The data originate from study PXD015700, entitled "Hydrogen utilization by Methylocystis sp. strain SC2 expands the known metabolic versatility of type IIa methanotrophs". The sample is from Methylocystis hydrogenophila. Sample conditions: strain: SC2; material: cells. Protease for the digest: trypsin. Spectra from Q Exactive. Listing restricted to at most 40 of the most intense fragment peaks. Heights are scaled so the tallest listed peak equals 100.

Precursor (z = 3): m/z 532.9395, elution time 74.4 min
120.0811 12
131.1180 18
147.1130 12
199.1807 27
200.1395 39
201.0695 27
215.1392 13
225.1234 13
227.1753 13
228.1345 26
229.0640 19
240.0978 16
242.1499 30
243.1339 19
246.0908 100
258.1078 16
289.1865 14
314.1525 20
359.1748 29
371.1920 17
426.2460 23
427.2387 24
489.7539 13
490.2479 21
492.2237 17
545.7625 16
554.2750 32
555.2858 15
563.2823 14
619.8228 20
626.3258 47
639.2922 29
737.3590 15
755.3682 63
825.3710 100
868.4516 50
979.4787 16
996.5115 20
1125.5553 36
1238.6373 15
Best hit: MNIIEQLEAEHAAK - very high, 99%
Mods: none | Formula: C68H113N19O23S | Calculated monoisotopic mass: 1595.7977 Da | Explained intensity: 75% | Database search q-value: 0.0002 | Protein match: Large ribosomal subunit protein bL19 (rplS, A0A3G8M4M1) | Residues: 1-14 | Measured neutral mass: 1595.797 Da | Residues whose order the peaks leave open: M1-N2
Peak labels: 147.1130 y_1; 199.1807 internal II-CO; 200.1395 y_2-H2O; 215.1392 internal IE-CO; 225.1234 internal IE-H2O; 227.1753 internal II; 228.1345 internal NI; 229.0640 b_2-NH3; 240.0978 internal EQ-H2O; 242.1499 internal QL; 243.1339 internal IE; 246.0908 b_2; 258.1078 internal EQ; 289.1865 y_3; 359.1748 b_3; 371.1920 internal IEQ; 426.2460 y_4; 489.7539 y_9-H2O++; 490.2479 y_9-NH3++; 554.2750 y_10-H2O++; 555.2858 y_5; 563.2823 y_10++; 619.8228 y_11++; 626.3258 y_6; 737.3590 y_7-H2O; 755.3682 y_7; 868.4516 y_8; 979.4787 y_9-NH3; 996.5115 y_9; 1125.5553 y_10; 1238.6373 y_11